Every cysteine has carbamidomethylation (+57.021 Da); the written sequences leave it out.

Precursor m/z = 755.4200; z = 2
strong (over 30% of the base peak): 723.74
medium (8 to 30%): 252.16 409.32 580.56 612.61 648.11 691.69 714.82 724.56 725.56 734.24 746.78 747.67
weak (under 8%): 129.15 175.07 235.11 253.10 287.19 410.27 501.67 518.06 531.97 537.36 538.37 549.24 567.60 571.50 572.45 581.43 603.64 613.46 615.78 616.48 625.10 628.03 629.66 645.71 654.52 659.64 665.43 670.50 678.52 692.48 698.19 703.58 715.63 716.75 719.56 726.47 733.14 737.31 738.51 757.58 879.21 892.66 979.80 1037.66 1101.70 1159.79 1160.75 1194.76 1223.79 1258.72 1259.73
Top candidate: KSAPM[+15.9949]SGGIKKPHR, probability 99%
PTMs: oxidation on M5
Molecular formula: C64H112N22O18S
Intensity explained: 23%
Measured neutral mass: 1508.825 Da
Stretches of unproven order: P4-S6, G7-I9, P12-H13
Peak assignments: y1 at 175.07, y3 at 409.32, y4 at 537.36, y5 at 665.43, y8 at 892.66, y11 at 1223.79, y11(2+) at 612.61, y12(2+) at 648.11, y13(2+) at 691.69, b3 at 287.19, b11 at 1101.70, p-H2O(2+) at 746.78, y3 13C at 410.27

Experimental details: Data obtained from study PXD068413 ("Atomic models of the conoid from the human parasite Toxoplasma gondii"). Origin (species): Toxoplasma gondii. Peptides were generated by digestion with trypsin. Spectra from Orbitrap Eclipse. The fragment scans are low resolution (about ±0.5 m/z).